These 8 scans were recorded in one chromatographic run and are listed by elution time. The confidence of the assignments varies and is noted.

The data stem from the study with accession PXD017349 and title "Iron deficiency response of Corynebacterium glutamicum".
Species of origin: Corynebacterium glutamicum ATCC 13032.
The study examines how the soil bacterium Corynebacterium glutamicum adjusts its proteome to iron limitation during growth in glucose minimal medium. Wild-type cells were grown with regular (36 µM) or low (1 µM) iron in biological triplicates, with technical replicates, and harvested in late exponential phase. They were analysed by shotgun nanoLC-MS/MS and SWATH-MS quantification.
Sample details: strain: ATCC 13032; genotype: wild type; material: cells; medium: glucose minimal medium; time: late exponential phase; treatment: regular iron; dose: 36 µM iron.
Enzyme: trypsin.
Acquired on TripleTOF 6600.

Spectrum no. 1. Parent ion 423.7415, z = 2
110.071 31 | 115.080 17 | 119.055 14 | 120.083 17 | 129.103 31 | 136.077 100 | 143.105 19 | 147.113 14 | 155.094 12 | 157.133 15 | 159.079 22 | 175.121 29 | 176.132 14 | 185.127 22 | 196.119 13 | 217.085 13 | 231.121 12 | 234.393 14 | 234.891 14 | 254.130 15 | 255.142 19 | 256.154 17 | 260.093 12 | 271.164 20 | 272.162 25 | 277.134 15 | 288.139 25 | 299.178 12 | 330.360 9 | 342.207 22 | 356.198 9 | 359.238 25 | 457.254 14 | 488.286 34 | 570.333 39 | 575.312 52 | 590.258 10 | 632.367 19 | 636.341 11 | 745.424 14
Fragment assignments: 175.121 (y1); 359.238 (y3); 488.286 (y4); 575.312 (y5); 745.424 (y7); 159.079 (b2); 272.162 (b3); 342.207 (y3-NH3)
ID: TGISEALR
Certainty: 80%
Precursor neutral mass: 845.468 Da

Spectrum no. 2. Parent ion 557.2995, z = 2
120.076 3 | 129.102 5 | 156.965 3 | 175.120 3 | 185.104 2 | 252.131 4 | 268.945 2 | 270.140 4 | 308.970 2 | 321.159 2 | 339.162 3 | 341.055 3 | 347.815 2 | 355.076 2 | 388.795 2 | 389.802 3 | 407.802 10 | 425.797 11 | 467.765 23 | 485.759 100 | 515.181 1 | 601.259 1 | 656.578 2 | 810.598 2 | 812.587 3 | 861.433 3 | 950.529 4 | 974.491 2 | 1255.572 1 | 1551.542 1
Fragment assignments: none
ID: no reliable match
Precursor neutral mass: 1112.584 Da

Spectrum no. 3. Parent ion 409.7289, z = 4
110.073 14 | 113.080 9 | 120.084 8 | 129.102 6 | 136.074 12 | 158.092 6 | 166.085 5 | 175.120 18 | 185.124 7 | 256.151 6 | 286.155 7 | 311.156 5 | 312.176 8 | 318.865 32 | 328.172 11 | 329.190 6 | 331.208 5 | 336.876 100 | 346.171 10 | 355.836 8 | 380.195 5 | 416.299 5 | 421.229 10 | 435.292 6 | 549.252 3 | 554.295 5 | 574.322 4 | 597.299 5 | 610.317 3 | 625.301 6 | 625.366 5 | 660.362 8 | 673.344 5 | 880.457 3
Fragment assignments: none
ID: no confident match
Precursor neutral mass: 1634.886 Da

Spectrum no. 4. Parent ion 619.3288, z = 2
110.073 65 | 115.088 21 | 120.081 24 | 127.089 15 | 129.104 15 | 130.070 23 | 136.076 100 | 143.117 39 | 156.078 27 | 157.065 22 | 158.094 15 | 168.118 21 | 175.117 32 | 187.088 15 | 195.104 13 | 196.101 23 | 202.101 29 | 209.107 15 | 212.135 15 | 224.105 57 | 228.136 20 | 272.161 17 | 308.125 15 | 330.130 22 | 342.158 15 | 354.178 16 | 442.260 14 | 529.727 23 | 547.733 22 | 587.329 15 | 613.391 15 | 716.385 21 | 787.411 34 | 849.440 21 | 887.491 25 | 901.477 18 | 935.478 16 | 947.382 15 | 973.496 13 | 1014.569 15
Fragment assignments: none
ID: no peptide assigned
Precursor neutral mass: 1236.643 Da

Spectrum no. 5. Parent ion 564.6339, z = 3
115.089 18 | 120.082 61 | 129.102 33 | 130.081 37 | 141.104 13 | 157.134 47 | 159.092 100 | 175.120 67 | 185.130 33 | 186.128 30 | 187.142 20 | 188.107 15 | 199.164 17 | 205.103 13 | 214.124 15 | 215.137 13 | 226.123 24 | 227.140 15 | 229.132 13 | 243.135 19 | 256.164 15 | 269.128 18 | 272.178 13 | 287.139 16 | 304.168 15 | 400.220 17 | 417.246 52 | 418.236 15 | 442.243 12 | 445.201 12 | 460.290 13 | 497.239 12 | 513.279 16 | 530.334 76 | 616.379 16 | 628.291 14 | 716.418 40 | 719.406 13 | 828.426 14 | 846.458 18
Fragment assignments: 175.120 (y1)
ID: TEQAAPNLHTNILNR
Certainty: 35%
Precursor neutral mass: 1690.880 Da

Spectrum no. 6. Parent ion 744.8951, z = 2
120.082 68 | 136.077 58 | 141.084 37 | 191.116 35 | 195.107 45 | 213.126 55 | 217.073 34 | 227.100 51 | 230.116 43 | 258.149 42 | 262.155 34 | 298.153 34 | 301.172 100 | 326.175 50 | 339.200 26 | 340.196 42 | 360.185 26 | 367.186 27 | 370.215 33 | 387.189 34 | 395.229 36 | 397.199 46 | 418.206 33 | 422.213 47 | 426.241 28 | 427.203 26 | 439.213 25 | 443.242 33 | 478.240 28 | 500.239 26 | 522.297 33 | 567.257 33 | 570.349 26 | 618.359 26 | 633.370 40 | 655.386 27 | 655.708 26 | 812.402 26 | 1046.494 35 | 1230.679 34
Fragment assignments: none
ID: not identified
Precursor neutral mass: 1487.776 Da

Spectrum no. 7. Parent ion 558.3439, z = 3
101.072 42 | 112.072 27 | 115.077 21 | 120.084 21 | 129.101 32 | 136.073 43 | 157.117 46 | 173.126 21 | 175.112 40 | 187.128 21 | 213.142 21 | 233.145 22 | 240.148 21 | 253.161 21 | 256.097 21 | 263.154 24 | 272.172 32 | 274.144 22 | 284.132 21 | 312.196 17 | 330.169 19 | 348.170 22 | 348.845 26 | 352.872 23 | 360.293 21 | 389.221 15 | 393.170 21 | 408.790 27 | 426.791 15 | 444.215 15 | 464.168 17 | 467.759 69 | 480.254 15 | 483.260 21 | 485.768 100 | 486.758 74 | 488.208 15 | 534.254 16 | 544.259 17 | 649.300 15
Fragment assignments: none
ID: no reliable match
Precursor neutral mass: 1672.010 Da

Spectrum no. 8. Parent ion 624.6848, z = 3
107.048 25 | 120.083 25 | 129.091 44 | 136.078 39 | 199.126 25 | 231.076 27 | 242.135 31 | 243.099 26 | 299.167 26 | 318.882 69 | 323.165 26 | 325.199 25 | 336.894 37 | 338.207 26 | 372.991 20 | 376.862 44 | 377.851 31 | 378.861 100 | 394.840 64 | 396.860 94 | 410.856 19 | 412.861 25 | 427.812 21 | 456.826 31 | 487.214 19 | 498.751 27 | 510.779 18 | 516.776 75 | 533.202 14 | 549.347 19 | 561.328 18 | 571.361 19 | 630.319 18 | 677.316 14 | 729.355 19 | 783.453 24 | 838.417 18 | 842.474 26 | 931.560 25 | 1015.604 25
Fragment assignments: none
ID: unknown
Precursor neutral mass: 1871.033 Da